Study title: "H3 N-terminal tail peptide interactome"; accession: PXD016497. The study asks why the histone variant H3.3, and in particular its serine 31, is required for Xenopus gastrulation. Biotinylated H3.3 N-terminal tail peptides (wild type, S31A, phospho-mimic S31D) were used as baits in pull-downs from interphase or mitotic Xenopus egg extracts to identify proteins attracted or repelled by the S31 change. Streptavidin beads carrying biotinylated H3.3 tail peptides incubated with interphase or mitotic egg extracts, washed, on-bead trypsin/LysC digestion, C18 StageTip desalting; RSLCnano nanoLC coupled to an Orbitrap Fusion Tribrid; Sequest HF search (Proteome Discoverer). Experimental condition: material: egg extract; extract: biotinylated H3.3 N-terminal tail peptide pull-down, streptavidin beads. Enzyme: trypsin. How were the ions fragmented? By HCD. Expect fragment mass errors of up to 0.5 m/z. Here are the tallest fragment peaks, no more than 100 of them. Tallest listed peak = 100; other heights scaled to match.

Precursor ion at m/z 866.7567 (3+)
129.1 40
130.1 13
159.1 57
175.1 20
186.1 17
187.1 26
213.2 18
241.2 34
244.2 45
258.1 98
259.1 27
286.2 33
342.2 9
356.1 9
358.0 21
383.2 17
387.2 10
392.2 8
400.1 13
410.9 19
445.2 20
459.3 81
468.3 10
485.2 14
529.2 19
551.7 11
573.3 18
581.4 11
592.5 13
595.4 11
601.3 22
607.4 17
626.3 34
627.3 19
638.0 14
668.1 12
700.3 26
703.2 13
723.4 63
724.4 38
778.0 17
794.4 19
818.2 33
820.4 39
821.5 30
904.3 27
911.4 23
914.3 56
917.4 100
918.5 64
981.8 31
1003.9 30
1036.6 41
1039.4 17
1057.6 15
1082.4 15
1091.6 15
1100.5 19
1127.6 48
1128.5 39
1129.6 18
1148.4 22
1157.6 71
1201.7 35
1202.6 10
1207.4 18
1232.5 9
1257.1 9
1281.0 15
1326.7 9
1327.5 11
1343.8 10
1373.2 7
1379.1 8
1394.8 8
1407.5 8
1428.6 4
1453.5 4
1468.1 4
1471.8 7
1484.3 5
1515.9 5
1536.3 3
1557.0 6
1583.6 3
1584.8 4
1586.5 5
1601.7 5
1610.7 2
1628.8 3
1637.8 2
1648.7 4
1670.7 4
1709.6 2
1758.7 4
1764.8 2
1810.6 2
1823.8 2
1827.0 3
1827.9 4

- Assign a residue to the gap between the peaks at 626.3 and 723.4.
  Gap 97.1: proline (P), residue mass 97.1.

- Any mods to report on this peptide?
  The answer is no.

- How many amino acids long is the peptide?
  Residue count: 23.

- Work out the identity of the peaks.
  y2 at 244.2, y5 at 529.2, y6 at 626.3, y7 at 723.4, y8 at 820.4, y8++ at 410.9, y9 at 917.4, y9++ at 459.3, y11 at 1127.6, y14 at 1471.8, y17 at 1827.0, y17++ at 914.3, y20++ at 1100.5, b2 at 286.2, b3 at 400.1, y1-H2O at 129.1, b3-NH3 at 383.2, a2 at 258.1, immonium W at 159.1, y7 isotope at 724.4, y9 isotope at 918.5, y11 isotope at 1128.5

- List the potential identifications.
  WVNQDEPEEESKPLPPPPPGMPK (confidence 99%)

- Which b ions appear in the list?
  b2 and b3.

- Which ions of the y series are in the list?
  y2, y5, y6, y7, y8, y9, y11, y14, y17 and y20.